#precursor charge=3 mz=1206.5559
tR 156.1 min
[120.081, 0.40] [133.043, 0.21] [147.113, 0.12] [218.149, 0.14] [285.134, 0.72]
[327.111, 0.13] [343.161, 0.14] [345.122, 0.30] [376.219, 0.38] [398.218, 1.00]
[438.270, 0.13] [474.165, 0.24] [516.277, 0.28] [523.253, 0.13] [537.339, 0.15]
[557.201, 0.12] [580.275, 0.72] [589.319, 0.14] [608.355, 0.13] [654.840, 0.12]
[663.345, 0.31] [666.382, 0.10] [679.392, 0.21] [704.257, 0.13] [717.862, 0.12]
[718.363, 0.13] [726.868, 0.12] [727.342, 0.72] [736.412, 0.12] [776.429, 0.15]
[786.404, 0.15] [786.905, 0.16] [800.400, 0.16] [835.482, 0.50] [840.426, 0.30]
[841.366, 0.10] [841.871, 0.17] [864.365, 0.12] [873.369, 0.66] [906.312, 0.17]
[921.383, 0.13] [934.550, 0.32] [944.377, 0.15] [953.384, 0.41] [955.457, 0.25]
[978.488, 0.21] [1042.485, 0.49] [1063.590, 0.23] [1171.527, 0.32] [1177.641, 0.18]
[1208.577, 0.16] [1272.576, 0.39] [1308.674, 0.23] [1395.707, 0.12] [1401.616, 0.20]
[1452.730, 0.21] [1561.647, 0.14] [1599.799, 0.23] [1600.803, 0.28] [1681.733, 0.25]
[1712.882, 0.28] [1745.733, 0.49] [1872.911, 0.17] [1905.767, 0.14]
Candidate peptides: no confident match
Observed mass: 3616.646 Da

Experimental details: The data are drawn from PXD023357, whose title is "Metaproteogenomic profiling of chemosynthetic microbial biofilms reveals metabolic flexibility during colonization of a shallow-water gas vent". Experimental condition: organism: microbial mat metagenome (Epsilon- and Gammaproteobacteria); material: filamentous microbial biofilm; setting: shallow-water marine gas vent, about 3 m depth; extract: total protein, Laemmli buffer and urea, in-gel trypsin digest; method: label-free nanoLC-MS/MS, C18, Q Exactive HF, data-dependent acquisition. The proteins were cleaved with trypsin.